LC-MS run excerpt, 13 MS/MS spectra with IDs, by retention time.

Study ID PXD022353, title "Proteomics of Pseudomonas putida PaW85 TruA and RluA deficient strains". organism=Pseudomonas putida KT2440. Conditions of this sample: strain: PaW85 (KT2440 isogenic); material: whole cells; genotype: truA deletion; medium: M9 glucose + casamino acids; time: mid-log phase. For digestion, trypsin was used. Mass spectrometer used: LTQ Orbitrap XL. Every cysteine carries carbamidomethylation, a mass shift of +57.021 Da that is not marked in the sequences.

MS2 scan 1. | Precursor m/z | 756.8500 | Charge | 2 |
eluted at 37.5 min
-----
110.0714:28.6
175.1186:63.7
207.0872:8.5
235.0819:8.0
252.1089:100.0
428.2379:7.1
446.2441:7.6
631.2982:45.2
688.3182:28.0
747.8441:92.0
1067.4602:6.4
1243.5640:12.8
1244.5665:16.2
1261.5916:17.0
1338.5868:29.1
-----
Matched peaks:
- y1, 175.1186
- y3, 446.2441
- y11, 1261.5916
- y11^2, 631.2982
- y12^2, 688.3182
- b2, 252.1089
- b10, 1067.4602
- b12, 1338.5868
- y3-H2O, 428.2379
- y11-H2O, 1243.5640
- y11-NH3, 1244.5665
- b2-NH3, 235.0819
- prec-H2O^2, 747.8441
- immonium H, 110.0714
Peptide: HNPSNPSFADRDR, probability 0.90
Explained intensity: 98% | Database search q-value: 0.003 | Order not fixed by the main ion series: P3-D10, R11-D12

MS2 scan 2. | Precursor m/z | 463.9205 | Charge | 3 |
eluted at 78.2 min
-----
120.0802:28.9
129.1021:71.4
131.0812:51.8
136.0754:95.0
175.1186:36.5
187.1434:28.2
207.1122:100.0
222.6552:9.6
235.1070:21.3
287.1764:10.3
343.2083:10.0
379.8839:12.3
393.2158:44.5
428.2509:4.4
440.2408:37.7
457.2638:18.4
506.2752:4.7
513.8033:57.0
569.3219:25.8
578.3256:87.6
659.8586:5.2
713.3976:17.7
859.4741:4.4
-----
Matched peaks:
- y1, 175.1186
- y3^2, 222.6552
- y4^2, 287.1764
- y6^2, 393.2158
- y7^2, 457.2638
- y8^2, 513.8033
- y9^2, 578.3256
- y10^2, 659.8586
- y10^3, 440.2408
- b2, 235.1070
- y9-H2O^2, 569.3219
- a2, 207.1122
- immonium Y, 136.0754
Peptide: AYELKPDELRR, probability 0.99
Explained intensity: 70% | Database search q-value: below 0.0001 | Order not fixed by the main ion series: P6-D7, L9-R10

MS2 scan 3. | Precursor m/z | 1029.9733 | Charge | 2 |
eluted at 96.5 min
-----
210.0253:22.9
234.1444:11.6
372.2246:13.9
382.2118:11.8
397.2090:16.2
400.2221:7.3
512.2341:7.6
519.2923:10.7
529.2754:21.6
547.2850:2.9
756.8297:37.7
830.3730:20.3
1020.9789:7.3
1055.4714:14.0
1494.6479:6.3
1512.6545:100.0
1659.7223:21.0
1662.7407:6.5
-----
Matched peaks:
- y2, 234.1444
- y3, 397.2090
- y4, 512.2341
- y9, 1055.4714
- y14, 1512.6545
- y14^2, 756.8297
- y15, 1659.7223
- y15^2, 830.3730
- b5, 400.2221
- b6, 547.2850
- b17, 1662.7407
- y14-H2O, 1494.6479
- b5-H2O, 382.2118
- b6-H2O, 529.2754
- a5, 372.2246
- a6, 519.2923
- prec-H2O^2, 1020.9789
Peptide: AGTGLFPTGSDGRSQDDYSK, probability 0.90
Explained intensity: 93% | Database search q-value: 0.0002 | Order not fixed by the main ion series: A1-L5, P7-D11, G12-D16, S19-K20

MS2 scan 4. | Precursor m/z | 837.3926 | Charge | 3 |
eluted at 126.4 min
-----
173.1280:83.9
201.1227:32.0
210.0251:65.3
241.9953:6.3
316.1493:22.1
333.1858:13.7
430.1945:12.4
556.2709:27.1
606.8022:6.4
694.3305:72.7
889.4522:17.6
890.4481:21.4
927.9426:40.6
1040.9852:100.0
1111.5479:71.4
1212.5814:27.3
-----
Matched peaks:
- y3, 333.1858
- y10, 1111.5479
- y10^2, 556.2709
- y11, 1212.5814
- y11^2, 606.8022
- y17^2, 927.9426
- y19^2, 1040.9852
- b2, 201.1227
- b3, 316.1493
- b4, 430.1945
- a2, 173.1280
Peptide: SLDNPEGDEIEVTPHSLTQDGTR, probability 0.90
Explained intensity: 70% | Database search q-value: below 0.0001 | Order not fixed by the main ion series: S1-L2, P5-E6, G7-V12, P14-D20, G21-R23

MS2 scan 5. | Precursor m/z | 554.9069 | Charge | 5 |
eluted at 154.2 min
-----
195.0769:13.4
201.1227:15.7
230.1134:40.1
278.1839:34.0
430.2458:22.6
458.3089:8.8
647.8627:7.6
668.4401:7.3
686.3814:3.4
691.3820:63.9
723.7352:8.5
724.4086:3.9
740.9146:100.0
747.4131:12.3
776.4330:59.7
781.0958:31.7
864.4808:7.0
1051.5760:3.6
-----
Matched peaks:
- y4, 458.3089
- y5^2, 278.1839
- y6, 668.4401
- y15^2, 864.4808
- y19^3, 723.7352
- y20^3, 747.4131
- y21^3, 781.0958
- b2, 230.1134
Peptide: TQTVTAIEQAHLMVHADQKIPAVLR, probability 0.90
Explained intensity: 34% | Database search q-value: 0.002 | Order not fixed by the main ion series: T1-Q2, T3-V4, I7-A10, H11-K19, A22-R25

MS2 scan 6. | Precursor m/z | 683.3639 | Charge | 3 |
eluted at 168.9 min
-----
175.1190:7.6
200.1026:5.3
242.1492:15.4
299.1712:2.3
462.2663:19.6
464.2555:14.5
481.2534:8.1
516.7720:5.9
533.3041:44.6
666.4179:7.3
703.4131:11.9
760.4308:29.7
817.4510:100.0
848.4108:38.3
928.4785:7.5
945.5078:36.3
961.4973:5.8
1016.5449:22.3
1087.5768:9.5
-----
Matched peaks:
- y1, 175.1190
- y4, 462.2663
- y5, 533.3041
- y7, 703.4131
- y8, 760.4308
- y9, 817.4510
- y10, 945.5078
- y11, 1016.5449
- y12, 1087.5768
- b2, 242.1492
- b3, 299.1712
- b8, 848.4108
- b9, 961.4973
- y10-NH3, 928.4785
- y10-H2O^2, 464.2555
- AQ internal, 200.1026
Peptide: LQGVSYAEIAAQGGGIASTVR, probability 0.99
Explained intensity: 95% | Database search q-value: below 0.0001 | Order not fixed by the main ion series: L1-Q2, V4-E8, G15-I16, S18-V20

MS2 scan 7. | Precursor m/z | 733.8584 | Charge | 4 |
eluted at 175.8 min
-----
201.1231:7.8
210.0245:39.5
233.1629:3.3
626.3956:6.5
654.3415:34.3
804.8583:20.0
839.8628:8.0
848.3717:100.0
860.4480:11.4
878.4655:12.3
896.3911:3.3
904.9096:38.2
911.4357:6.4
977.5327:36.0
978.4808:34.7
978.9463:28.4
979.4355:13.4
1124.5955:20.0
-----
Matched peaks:
- y5, 654.3415
- y7, 911.4357
- y13^2, 804.8583
- y14^2, 848.3717
- y15^2, 904.9096
- b2, 201.1231
- b8, 878.4655
- b9, 977.5327
- b10, 1124.5955
- y14-NH3^2, 839.8628
- y15-NH3^2, 896.3911
- b8-H2O, 860.4480
Peptide: LSFDKLSSVFLSSTNHEEEQPCHLK, probability 0.90
Explained intensity: 70% | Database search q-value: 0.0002 | Order not fixed by the main ion series: L1-S2, F3-S8, S13-E18, E19-Q20, P21-K25

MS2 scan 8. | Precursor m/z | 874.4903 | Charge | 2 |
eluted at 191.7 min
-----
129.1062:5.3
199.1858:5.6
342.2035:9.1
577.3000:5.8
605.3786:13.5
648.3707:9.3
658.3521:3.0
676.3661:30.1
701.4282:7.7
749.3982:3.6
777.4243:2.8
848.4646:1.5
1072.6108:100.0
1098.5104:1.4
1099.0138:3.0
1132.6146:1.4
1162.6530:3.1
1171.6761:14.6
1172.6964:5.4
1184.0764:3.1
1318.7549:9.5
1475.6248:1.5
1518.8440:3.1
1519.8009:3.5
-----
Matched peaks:
- y5, 605.3786
- y7, 777.4243
- y10, 1072.6108
- y11, 1171.6761
- y12, 1318.7549
- y14, 1518.8440
- b5, 577.3000
- b6, 676.3661
- b6-H2O, 658.3521
- a6, 648.3707
Peptide: KTEAFVPVVGDGFLLR, probability 0.90
Explained intensity: 78% | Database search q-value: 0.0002 | Order not fixed by the main ion series: K1-T2, E3-A4, P7-V9, G10-D11, G12-R16

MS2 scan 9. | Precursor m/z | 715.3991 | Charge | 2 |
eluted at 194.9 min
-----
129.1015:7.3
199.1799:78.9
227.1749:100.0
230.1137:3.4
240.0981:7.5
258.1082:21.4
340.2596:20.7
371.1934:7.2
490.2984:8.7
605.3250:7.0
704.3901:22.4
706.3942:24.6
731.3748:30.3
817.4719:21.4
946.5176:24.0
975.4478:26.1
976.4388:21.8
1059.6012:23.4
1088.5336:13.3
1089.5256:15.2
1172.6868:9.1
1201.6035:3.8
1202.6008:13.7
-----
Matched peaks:
- y4, 490.2984
- y5, 605.3250
- y6, 704.3901
- y7, 817.4719
- y8, 946.5176
- y9, 1059.6012
- y10, 1172.6868
- b2, 258.1082
- b3, 371.1934
- b2-H2O, 240.0981
- a2, 230.1137
- prec-H2O^2, 706.3942
Peptide: QEILEIVDLTTR, probability 0.99
Explained intensity: 35% | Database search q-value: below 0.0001 | Order not fixed by the main ion series: Q1-E2, L9-R12

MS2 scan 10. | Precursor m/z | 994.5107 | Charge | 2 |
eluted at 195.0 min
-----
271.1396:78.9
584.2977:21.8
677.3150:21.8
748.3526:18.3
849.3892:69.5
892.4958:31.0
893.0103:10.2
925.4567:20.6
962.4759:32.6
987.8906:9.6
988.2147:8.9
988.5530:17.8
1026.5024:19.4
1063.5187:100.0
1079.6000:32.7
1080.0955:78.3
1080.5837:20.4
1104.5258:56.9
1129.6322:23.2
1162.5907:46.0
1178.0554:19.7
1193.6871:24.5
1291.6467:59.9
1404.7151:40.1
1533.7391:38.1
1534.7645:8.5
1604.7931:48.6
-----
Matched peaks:
- y7, 677.3150
- y8, 748.3526
- y9, 849.3892
- y10, 962.4759
- y11, 1063.5187
- y12, 1162.5907
- y13, 1291.6467
- y14, 1404.7151
- y15, 1533.7391
- y16, 1604.7931
- b3, 271.1396
- b6, 584.2977
Peptide: AAQLAELEVTITATAGDEGK, probability 0.99
Explained intensity: 60% | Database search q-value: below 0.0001 | Order not fixed by the main ion series: A1-Q3, T14-K20

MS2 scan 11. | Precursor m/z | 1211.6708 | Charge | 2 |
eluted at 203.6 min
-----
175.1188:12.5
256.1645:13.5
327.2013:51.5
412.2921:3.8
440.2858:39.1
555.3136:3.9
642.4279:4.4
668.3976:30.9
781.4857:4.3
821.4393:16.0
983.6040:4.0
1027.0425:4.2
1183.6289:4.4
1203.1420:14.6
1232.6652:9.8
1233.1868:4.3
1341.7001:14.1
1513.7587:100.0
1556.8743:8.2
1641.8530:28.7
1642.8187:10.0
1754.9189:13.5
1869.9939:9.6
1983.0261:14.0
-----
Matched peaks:
- y1, 175.1188
- y6, 642.4279
- y9, 983.6040
- y12, 1341.7001
- y14, 1513.7587
- y15, 1641.8530
- y15^2, 821.4393
- y16, 1754.9189
- y17, 1869.9939
- y18, 1983.0261
- b3, 256.1645
- b4, 327.2013
- b5, 440.2858
- b7, 668.3976
- b8, 781.4857
- a5, 412.2921
- prec-NH3^2, 1203.1420
Peptide: ALAAIIDLKGDNEDQNVGIALLR, probability 0.99
Explained intensity: 89% | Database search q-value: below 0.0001 | Order not fixed by the main ion series: A1-A3, G10-D11, N12-D14, Q15-V17, G18-L22

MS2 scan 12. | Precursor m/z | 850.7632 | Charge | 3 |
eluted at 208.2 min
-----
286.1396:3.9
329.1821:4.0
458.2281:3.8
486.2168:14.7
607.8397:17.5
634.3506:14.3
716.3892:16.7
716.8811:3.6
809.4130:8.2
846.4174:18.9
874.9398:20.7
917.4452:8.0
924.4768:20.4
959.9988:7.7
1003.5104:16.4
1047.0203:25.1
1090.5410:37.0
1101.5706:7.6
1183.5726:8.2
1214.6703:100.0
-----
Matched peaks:
- y11^2, 716.3892
- y13^2, 809.4130
- y14^2, 874.9398
- y15^2, 924.4768
- y16^2, 959.9988
- y17^2, 1003.5104
- y18^2, 1047.0203
- y19^2, 1090.5410
- y20^2, 1183.5726
Peptide: LAWSSSAVMADNQDLFLEQLRR, probability 0.90
Explained intensity: 45% | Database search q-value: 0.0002 | Order not fixed by the main ion series: L1-A2, A10-D11, N12-R22

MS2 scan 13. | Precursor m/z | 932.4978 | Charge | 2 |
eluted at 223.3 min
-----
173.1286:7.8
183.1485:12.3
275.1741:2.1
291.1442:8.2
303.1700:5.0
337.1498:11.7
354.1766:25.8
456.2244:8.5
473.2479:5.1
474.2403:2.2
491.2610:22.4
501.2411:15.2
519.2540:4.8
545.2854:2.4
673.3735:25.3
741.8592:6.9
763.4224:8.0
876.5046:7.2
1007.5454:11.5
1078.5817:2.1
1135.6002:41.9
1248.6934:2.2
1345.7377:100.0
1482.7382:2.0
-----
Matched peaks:
- y7, 763.4224
- y8, 876.5046
- y9, 1007.5454
- y10, 1078.5817
- y11, 1135.6002
- y12, 1248.6934
- y13, 1345.7377
- y13^2, 673.3735
- b6, 519.2540
- b5-H2O, 354.1766
- b6-H2O, 501.2411
- a2, 173.1286
- a6, 491.2610
Peptide: SLGGGFPIGAMLTTTELAK, probability 0.90
Explained intensity: 81% | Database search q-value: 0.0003 | Order not fixed by the main ion series: S1-F6, T13-K19